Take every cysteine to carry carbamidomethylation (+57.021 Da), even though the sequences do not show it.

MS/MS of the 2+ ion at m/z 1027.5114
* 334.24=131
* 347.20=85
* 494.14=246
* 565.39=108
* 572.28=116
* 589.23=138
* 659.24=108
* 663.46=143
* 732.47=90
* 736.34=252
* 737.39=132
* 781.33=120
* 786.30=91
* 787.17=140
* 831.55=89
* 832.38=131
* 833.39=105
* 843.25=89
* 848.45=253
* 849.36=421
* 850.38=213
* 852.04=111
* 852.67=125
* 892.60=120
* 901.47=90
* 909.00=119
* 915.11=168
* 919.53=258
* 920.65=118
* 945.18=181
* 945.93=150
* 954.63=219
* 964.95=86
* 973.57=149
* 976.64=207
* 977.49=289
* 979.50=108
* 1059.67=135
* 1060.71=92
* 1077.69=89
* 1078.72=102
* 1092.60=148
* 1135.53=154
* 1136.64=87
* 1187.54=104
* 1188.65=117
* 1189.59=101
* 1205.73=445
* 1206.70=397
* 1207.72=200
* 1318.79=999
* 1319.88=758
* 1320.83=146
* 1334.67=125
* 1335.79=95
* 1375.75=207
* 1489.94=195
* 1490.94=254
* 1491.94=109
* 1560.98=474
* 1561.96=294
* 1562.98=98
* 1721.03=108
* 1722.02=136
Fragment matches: 334.24 y2 +WE, 494.14 y3 +C, 565.39 y4 +A, 736.34 y6 +GN, 849.36 y7 +I, 977.49 y8 +Q, 1078.72 y9 +T, 1135.53 y10 +G, 1334.67 y12 +QA, 1490.94 y14 +VG, 663.46 b6, 848.45 b8 +GQ, 919.53 b9 +A, 976.64 b10 +G, 1077.69 b11 +T, 1205.73 b12 +Q, 1318.79 b13 +I, 1375.75 b14 +G, 1489.94 b15 +N, 1560.98 b16 +A, 1721.03 b17 +C, 832.38 y7-17, 831.55 b8-17, 901.47 b9-18, 1059.67 b11-18, 1188.65 b12-17 or y11-18, 737.39 y6 isotope, 850.38 y7 isotope, 920.65 b9 isotope, 1060.71 b11-18 isotope, 1136.64 y10 isotope, 1319.88 b13 isotope, 1335.79 y12 isotope, 1491.94 y14 isotope, 1561.96 b16 isotope, 1722.02 b17 isotope
Top hit: IISIHVGQAGTQIGNACWE - 0.99
Modified residues: only the fixed ones | Matched intensity: 68% | Backbone bonds with an ion: 13 of 18 | Taxon: Schizosaccharomyces pombe | Order not shown by the fragments: I1-H5, W18-E19

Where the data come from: This one is from Schizosaccharomyces pombe OY26. Experimental condition: strain: oy26; material: whole cell lysate; extract: in-gel digest with GluC. The proteins were cleaved with Glu-C. Mass spectrometer: LTQ Orbitrap Elite. Fragmentation method: CID. The fragment scans are low resolution (about ±0.5 m/z).